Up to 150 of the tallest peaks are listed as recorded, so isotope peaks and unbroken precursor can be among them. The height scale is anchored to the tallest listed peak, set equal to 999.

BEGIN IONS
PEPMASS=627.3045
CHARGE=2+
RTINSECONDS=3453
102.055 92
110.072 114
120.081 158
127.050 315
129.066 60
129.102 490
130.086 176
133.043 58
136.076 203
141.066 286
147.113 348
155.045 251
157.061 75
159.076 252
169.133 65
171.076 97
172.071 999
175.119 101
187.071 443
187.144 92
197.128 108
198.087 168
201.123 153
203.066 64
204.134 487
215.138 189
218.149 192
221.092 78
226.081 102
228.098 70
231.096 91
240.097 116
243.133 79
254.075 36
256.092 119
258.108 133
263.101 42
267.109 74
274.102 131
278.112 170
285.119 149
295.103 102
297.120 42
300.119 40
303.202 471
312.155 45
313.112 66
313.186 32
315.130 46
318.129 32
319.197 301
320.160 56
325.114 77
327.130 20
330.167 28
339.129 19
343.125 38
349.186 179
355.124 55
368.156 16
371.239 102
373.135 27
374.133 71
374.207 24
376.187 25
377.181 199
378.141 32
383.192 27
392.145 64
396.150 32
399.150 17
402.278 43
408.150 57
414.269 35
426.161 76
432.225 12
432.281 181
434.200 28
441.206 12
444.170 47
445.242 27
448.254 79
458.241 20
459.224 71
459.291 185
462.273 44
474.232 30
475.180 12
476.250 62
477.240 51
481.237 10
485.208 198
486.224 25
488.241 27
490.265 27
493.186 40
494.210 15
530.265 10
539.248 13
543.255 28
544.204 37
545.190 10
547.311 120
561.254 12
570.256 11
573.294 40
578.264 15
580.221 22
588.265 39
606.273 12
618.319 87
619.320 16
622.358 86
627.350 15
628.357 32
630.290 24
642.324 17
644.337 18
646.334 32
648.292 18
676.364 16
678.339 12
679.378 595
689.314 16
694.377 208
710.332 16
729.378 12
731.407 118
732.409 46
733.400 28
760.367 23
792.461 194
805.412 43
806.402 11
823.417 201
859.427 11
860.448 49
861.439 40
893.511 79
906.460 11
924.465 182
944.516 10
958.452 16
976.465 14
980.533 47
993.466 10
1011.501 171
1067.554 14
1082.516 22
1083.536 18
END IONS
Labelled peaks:
| m/z | ion |
|---|---|
| 147.113 | y1 +K |
| 218.149 | y2 +A |
| 319.197 | y3 +T |
| 432.281 | y4 +L |
| 547.311 | y5 +D |
| 694.377 | y6 +F |
| 823.417 | y7 +E |
| 924.465 | y8 +T |
| 1011.501 | y9 +S |
| 172.071 | b2 +GN |
| 129.102 | y1-H2O |
| 130.086 | y1-NH3 |
| 201.123 | y2-NH3 |
| 414.269 | y4-H2O |
| 676.364 | y6-H2O |
| 805.412 | y7-H2O |
| 906.460 | y8-H2O |
| 155.045 | b2-NH3 |
| 226.081 | b3-NH3 |
| 313.112 | b4-NH3 |
| 300.119 | internal STE-H2O |
| 312.155 | internal DLT-H2O |
| 318.129 | internal STE |
| 330.167 | internal DLT |
| 374.133 | internal EFD-H2O |
| 376.187 | internal FDL |
| 392.145 | internal EFD |
| 102.055 | Imm-E |
| 120.081 | Imm-F |
Match: GNASTEFDLTAK
Estimated confidence: firm, 99%
Modified residues: none
Chemical formula: C53H84N14O21
Calculated mass: 1252.5935 Da
Intensity explained: 34%
Cleavages seen: 10 of 11
Protein match: Putative 60s ribosomal protein L3 (A0A3Q0KFH7)
Protein positions: 317-328
Residues whose order the peaks leave open: G1-N2

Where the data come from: The specimen is from Schistosoma mansoni. Enzymatic digestion was performed using trypsin.